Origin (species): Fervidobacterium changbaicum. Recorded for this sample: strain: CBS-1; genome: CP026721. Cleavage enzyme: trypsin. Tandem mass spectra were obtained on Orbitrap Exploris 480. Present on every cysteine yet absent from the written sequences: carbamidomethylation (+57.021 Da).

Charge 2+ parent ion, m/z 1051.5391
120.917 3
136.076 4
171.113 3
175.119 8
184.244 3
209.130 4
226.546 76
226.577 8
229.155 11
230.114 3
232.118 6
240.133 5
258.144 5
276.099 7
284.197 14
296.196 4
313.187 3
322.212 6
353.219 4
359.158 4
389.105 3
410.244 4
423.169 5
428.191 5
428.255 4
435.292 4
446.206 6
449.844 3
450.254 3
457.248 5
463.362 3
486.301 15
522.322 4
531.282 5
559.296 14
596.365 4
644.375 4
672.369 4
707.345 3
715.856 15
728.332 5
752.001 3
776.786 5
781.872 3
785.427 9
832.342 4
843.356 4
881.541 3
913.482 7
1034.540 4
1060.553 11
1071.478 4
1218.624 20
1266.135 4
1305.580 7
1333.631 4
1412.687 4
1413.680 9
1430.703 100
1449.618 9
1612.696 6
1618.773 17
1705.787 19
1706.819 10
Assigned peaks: 175.119 is y1 +R, 486.301 is y4 +PLT, 785.427 is y7 +GNQ, 913.482 is y8 +Q, 1060.553 is y9 +F, 1218.624 is y11 +GT, 1430.703 is y13 +PD, 715.856 is y13^2, 1618.773 is y15 +GM, 1705.787 is y16 +S, 171.113 is b2 +LG, 284.197 is b3 +I, 672.369 is b7, 1412.687 is y13-18, 1413.680 is y13-17, 707.345 is y13-17^2, 644.375 is a7, 240.133 is internal-LSG-18, 258.144 is internal-LSG, 428.191 is internal-QGNQ
Rank 1: LGILSGMPDGTFQGNQPLTR
Estimated probability: 99%
Runners-up: none close
Mods: none
Elemental formula: C91H148N26O29S
Calculated monoisotopic mass: 2101.0626 Da
Error: +0.5 ppm
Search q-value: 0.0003
From protein: SLH domain-containing protein (CBS1_03115, A0ABX5QR65)
Organism: Fervidobacterium changbaicum
Residues the ladder does not order: L1-G2, G6-M7, P8-D9, G10-T11, G14-Q16, P17-T19